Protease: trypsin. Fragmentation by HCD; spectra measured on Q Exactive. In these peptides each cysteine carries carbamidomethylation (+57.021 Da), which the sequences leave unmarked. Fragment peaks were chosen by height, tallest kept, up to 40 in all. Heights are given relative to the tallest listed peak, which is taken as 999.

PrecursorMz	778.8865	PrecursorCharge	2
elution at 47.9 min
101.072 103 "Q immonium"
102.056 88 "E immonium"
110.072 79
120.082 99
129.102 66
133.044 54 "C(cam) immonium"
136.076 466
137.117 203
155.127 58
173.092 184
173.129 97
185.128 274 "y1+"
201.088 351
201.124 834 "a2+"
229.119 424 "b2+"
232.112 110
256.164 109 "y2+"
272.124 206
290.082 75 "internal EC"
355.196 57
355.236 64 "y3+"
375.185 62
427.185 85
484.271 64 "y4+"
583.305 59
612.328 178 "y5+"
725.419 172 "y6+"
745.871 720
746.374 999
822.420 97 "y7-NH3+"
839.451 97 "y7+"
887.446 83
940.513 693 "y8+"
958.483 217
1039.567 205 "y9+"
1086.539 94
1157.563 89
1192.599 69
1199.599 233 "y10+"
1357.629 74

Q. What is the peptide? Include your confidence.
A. DLECVTNLQEVAR(+10.01)
Confidence: very high
Lower-ranked matches: none